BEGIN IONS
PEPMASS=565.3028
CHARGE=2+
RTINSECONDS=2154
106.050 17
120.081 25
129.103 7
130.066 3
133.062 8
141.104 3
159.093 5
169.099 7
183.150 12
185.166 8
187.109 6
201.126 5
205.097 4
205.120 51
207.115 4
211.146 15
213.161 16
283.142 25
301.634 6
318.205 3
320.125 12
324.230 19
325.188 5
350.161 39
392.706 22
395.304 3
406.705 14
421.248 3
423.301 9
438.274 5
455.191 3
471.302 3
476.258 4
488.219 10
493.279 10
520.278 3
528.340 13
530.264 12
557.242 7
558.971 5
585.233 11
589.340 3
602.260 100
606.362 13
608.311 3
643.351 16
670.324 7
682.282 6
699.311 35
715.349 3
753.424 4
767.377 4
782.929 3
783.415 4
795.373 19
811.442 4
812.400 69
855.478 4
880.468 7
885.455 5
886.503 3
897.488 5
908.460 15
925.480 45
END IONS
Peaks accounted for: 106.050 -> y1+ +S, 205.120 -> y2+ +V, 318.205 -> y3+ +L, 528.340 -> y5+ +PL, 205.097 -> b2+ +FG, 320.125 -> b3+ +D, 488.219 -> b5+ +PA, 602.260 -> b6+ +N, 699.311 -> b7+ +P, 812.400 -> b8+ +L, 925.480 -> b9+ +L, 187.109 -> y2-H2O+, 585.233 -> b6-NH3+, 682.282 -> b7-NH3+, 795.373 -> b8-NH3+, 908.460 -> b9-NH3+, 897.488 -> a9+, 141.104 -> internal PA-CO, 169.099 -> internal PA, 183.150 -> internal PL-CO, 185.166 -> internal LV-CO, 211.146 -> internal PL, 213.161 -> internal LV, 283.142 -> internal PAN, 324.230 -> internal PLL, 325.188 -> internal NPL, 423.301 -> internal PLLV, 438.274 -> internal NPLL, 493.279 -> internal PANPL, 606.362 -> internal PANPLL, 120.081 -> imm F
Proposed peptide: FGDPANPLLVS
Reliability: 99%
Modifications: none
Formula: C52H80N12O16
Precursor error: +8.4 ppm
Intensity explained: 72%
Backbone bonds with an ion: 8 of 10
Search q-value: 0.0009
Protein: Pyruvate, phosphate dikinase (SAMN02745219_00017, A0A1M6A5N3)
Position in protein: 82-92
Observed mass: 1128.591 Da
Termini: one end was not made by the enzyme
Order not fixed by the main ion series: F1-G2, P4-A5

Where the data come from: The sample was sourced from Desulfofundulus sp. TPOSR. Sample conditions: strain: TPOSR (DSM 110707); genome: GCF_011393055.1; material: cells; treatment: methanol (20 mM) as electron donor; time: mid-exponential phase. The digestion used trypsin. For these measurements the instrument was Orbitrap Exploris 480 and fragmentation was done by HCD.